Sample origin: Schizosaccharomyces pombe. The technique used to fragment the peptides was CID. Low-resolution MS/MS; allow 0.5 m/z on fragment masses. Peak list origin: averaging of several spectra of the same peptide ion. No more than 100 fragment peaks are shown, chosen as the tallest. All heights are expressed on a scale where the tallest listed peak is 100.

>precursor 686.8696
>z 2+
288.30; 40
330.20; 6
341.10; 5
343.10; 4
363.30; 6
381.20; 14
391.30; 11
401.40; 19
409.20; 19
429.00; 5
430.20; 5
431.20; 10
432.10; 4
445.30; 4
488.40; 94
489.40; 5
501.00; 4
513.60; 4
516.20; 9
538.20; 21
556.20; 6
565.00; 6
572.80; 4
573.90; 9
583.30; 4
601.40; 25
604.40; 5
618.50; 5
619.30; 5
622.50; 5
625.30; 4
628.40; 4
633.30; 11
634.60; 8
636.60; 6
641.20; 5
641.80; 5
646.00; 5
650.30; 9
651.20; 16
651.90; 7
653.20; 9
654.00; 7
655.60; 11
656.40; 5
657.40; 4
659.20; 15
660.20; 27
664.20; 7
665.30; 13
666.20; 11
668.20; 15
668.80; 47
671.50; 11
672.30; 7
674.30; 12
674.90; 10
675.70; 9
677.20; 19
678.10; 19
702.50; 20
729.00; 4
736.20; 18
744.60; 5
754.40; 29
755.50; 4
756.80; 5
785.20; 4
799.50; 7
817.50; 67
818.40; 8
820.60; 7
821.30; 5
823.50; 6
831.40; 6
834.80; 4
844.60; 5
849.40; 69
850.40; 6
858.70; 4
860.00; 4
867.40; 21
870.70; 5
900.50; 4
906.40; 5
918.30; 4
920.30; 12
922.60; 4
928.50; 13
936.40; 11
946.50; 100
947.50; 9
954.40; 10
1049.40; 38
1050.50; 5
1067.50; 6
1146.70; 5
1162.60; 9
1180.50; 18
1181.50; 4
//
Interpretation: EPSIEDTISILR (high)
Mods: none | Elemental formula: C59H101N15O22 | Theoretical neutral mass: 1371.7246 Da | Explained intensity: 42%
Peak labels:
  288.30 y2
  401.40 y3
  409.20 b4-18 or y7^2
  488.40 y4
  489.40 y4 isotope
  538.20 b5-18
  573.90 y10^2
  601.40 y5
  678.10 parent-18^2
  702.50 y6
  754.40 b7-18
  755.50 b7-18 isotope
  799.50 y7-18
  817.50 y7
  818.40 y7 isotope
  867.40 b8-18
  946.50 y8
  947.50 y8 isotope
  954.40 b9-18
  1067.50 b10-18
  1146.70 y10